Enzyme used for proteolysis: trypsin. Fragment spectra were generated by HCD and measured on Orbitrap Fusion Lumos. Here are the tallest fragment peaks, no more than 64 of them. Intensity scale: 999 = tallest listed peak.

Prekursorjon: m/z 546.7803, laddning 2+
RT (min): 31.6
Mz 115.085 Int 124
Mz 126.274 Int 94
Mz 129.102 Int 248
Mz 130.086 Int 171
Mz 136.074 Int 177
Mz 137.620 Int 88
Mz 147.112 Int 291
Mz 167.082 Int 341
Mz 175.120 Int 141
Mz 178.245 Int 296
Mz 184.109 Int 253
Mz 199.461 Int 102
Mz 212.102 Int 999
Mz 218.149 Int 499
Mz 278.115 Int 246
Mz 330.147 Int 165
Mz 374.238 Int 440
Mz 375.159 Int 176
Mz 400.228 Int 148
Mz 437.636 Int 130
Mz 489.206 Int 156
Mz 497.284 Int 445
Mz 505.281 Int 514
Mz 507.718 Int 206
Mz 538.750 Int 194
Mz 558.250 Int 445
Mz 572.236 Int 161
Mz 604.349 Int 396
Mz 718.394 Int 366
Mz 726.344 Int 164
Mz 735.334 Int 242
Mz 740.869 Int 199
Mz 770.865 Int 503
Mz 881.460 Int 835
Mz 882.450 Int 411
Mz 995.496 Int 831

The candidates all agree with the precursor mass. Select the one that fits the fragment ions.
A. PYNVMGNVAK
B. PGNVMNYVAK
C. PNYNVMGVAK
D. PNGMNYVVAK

C fits best.

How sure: firm, 99%
Assignments:
212.102 b2
881.460 y8
995.496 y9
505.281 y5
218.149 y2
374.238 y4
604.349 y6
718.394 y7
147.112 y1
184.109 a2
129.102 y1-H2O
278.115 int NY
136.074 immonium Y
130.086 y1-NH3
489.206 b4